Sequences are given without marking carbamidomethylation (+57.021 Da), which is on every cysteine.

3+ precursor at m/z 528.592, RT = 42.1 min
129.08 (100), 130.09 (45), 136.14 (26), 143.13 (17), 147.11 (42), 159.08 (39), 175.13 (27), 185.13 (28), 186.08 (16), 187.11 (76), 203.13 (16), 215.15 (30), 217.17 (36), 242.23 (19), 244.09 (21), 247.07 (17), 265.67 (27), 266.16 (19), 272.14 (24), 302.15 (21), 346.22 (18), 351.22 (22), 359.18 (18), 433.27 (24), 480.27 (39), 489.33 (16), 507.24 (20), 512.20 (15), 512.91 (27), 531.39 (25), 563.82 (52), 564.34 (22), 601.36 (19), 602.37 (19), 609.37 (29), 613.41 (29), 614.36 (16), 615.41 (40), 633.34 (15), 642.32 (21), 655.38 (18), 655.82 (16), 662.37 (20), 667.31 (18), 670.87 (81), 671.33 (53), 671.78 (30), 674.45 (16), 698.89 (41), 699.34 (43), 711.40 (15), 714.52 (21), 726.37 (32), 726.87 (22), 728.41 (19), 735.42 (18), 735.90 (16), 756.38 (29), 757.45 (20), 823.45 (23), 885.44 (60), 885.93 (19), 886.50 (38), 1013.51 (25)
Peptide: GGEDVLKEFEEGFK
Confidence: near certain
Molecular formula: C71H106N16O25; Calculated mass: 1582.7515 Da; Neutral mass: 1582.754 Da; Residues whose order the peaks leave open: G12-F13
Fragment matches:
y1-H2O+	129.08
y11++	670.87
y7+	885.44
y9++	563.82
b7+	699.34
y1+	147.11
y4+	480.27
y10++	613.41
y6+	756.38
y5+	609.37
y8+	1013.51
y3+	351.22
b3+	244.09
y8++	507.24
y12++	735.42
b4+	359.18

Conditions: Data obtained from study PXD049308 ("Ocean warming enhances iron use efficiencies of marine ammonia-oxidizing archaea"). Species of origin: Nitrosopumilus maritimus SCM1. Experimental condition: strain: SCM1; material: whole cells; medium: trace metal clean medium with 1 mM ammonia. The proteins had been digested by trypsin. The instrument was Orbitrap Fusion. Fragment masses are of low resolution, good to about 0.5 m/z.